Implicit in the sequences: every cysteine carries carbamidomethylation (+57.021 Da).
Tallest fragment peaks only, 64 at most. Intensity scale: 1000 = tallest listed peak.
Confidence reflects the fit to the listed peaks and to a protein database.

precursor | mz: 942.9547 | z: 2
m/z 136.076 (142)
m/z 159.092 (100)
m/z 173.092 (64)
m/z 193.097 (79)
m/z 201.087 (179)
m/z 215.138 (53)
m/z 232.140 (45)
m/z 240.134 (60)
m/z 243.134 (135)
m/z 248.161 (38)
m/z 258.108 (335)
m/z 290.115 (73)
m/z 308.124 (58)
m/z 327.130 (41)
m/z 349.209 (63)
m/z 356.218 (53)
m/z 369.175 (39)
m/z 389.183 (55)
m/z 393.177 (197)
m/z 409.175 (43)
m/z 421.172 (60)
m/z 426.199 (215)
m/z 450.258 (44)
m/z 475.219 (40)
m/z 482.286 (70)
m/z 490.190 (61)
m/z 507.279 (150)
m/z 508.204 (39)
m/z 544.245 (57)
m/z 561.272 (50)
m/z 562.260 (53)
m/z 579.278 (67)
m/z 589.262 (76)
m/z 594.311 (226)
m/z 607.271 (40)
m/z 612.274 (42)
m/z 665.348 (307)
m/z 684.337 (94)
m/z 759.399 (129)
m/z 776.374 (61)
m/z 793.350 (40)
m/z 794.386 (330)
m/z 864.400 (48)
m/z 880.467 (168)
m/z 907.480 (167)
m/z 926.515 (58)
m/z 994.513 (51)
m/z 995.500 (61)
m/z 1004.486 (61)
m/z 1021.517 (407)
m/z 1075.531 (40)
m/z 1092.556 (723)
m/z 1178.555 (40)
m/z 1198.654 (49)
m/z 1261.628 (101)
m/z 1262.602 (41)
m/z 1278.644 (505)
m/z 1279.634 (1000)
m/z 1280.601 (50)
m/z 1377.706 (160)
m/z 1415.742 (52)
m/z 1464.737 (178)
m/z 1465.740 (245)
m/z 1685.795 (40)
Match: AEGYSVWANLEASGTTTK
Estimated confidence: 99%
PTMs: none
Formula: C82H125N21O30
Monoisotopic mass: 1883.8901 Da
Explained intensity: 66%
Bond coverage: 15 of 17
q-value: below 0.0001
Order taken from the database: A1-E2, T17-K18
Annotation: 136.076 = imm(Y); 159.092 = imm(W); 173.092 = a2; 201.087 = b2; 215.138 = int(LE-CO); 243.134 = int(LE); 248.161 = y2; 258.108 = b3; 290.115 = int(GYS-H2O); 308.124 = int(GYS); 349.209 = y3; 393.177 = a4; 421.172 = b4; 450.258 = y4; 490.190 = b5-H2O; 507.279 = y5; 508.204 = b5; 579.278 = a6; 589.262 = b6-H2O; 594.311 = y6; 607.271 = b6; 665.348 = y7; 776.374 = y8-H2O; 793.350 = b7; 794.386 = y8; 864.400 = b8; 907.480 = y9; 1004.486 = y10-NH3; 1021.517 = y10; 1075.531 = y11-NH3; 1092.556 = y11; 1278.644 = y12; 1377.706 = y13; 1464.737 = y14; 1465.740 = y14 iso1

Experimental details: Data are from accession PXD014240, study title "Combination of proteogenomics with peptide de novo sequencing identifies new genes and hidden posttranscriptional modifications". Species: Sordaria macrospora. Experimental condition: strain: R19027 (wild type); genotype: wild type; genome: PRJNA391581; material: mycelium; time: 7 days; medium: BMM liquid medium; method: trypsin digestion, pH 8. Protease: trypsin.